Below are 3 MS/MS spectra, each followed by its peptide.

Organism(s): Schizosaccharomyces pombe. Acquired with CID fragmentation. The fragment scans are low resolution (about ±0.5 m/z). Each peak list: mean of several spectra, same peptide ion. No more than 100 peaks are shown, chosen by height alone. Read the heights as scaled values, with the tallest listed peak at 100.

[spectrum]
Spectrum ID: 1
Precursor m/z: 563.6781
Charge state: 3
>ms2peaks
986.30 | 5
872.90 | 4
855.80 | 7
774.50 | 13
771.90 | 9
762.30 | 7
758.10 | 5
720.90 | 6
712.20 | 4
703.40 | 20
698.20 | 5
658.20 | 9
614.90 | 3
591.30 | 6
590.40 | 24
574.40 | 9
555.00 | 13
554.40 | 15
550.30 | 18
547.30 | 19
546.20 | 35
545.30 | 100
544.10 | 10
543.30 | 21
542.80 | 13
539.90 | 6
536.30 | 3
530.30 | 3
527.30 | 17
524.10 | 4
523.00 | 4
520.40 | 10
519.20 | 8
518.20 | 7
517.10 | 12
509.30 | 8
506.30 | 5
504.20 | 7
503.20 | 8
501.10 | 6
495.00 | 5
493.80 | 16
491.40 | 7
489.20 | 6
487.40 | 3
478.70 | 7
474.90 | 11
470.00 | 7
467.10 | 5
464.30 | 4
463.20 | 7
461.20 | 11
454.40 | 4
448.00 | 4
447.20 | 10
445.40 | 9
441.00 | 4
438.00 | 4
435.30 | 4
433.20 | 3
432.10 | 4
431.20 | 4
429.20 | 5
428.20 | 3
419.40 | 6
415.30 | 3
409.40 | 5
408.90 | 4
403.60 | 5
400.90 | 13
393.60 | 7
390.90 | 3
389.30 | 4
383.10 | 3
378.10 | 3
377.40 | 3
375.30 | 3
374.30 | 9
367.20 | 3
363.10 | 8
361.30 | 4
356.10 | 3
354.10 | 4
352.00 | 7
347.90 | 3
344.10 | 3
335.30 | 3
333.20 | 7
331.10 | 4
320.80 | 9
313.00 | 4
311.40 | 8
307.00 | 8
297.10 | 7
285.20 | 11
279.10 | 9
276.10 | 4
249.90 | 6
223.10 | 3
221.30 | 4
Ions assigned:
374.30	y3 +NIK
461.20	y4 +S
590.40	y5 +E
703.40	y6 +L
574.40	b5
774.50	b7 +TV
493.80	b9^2+ +VL
550.30	b10^2+ +L
771.90	b14^2+
375.30	y3 13C
591.30	y5 13C
Match: TFLLVTVVLLESNIK (high)
Explained intensity: 17%

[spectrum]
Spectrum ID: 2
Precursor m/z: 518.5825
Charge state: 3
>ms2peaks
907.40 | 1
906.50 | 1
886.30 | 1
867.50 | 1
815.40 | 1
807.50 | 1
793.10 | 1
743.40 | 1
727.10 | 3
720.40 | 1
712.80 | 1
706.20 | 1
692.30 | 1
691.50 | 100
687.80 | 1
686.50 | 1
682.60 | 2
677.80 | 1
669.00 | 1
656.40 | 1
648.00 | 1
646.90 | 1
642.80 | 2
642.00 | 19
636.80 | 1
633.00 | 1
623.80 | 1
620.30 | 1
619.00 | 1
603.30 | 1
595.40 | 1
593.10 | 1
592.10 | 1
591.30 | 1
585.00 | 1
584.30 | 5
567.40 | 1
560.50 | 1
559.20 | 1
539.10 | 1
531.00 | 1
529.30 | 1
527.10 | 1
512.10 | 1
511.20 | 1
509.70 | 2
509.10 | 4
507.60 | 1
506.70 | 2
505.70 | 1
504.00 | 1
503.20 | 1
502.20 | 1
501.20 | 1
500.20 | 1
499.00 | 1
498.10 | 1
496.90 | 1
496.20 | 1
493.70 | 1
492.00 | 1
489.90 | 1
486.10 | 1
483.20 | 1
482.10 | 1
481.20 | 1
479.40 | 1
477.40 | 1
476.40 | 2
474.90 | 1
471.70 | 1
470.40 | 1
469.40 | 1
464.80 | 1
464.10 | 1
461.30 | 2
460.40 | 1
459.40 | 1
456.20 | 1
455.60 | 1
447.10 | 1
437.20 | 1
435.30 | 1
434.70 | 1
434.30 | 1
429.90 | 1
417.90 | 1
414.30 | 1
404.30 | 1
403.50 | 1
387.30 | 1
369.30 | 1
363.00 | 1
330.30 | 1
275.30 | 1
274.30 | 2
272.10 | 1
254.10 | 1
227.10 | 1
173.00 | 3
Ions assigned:
476.40	y4
584.30	y10^2+
642.00	y11^2+ +D
691.50	y12^2+ +V
727.10	y13^2+ +A
173.00	b2 +TA
682.60	y12-H2O^2+
Match: TAVDDGKFEDLSEK (very high)
Explained intensity: 67%

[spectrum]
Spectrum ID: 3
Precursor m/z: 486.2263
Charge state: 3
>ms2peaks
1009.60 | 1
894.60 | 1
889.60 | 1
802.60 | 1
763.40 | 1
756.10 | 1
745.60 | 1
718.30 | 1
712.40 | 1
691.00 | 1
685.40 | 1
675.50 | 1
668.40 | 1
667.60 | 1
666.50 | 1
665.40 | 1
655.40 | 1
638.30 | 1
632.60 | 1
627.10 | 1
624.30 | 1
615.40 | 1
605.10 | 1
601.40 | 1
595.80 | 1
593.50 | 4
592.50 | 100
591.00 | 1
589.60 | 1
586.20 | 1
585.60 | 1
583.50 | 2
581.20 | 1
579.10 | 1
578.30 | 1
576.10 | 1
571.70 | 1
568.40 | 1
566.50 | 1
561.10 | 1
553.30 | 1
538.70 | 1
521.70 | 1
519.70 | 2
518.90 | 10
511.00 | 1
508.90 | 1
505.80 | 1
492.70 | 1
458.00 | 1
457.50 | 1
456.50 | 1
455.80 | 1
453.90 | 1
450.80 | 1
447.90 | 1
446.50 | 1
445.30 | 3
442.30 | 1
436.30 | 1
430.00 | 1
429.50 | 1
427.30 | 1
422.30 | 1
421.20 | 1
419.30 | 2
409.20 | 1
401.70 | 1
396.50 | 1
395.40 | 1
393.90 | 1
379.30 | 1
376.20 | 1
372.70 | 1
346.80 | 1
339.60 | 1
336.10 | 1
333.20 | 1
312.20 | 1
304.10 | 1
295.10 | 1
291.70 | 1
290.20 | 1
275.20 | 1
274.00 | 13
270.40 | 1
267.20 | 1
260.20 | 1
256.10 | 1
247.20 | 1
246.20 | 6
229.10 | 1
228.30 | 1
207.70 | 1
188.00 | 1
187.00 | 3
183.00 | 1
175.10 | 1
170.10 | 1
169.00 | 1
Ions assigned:
445.30	y7^2+
518.90	y8^2+ +F
592.50	y9^2+ +F
274.00	b2 +SW
583.50	y9-H2O^2+
246.20	a2
Match: SWFFSHFVEDR (very high)
Explained intensity: 70%